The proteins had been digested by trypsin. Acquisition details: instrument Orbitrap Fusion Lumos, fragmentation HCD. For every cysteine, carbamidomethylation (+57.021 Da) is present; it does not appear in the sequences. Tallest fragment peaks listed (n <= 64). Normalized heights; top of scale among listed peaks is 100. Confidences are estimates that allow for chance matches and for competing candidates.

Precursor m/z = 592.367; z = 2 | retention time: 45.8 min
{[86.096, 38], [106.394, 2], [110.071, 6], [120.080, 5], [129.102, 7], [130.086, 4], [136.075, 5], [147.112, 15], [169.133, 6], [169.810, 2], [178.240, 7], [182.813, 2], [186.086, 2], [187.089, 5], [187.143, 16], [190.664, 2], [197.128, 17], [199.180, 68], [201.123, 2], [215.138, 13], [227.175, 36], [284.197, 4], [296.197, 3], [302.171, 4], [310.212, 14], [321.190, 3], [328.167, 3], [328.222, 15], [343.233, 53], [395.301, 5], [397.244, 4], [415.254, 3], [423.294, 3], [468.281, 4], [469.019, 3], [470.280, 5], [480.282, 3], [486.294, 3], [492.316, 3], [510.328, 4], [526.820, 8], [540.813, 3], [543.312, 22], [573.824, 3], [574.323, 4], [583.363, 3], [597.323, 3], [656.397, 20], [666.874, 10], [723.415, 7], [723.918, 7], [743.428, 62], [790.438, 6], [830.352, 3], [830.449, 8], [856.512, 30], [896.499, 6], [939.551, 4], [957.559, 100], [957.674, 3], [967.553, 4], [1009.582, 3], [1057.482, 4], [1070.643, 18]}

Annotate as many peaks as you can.
y9+ = 957.559, a2+ = 199.180, y7+ = 743.428, y3+ = 343.233, imm. L/I = 86.096, b2+ = 227.175, y8+ = 856.512, y5+ = 543.312, y6+ = 656.397, y10+ = 1070.643, internal PV = 197.128, internal LT-CO = 187.143, b3+ = 328.222, y1+ = 147.112, b3-H2O+ = 310.212, internal LT = 215.138, y10-H2O++ = 526.820, y1-H2O+ = 129.102, internal PV-CO = 169.133, y9-H2O++ = 470.280, y1-NH3+ = 130.086, internal TLS = 302.171, y9-H2O+ = 939.551, b5-H2O+ = 510.328, y4-H2O+ = 468.281, precursor-H2O++ = 583.363, b4-H2O+ = 423.294, internal LTLS = 415.254, y4+ = 486.294, internal LS = 201.123

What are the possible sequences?
- ILTLSLGE(me)PVK (0.90)

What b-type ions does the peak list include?
b2 and b3.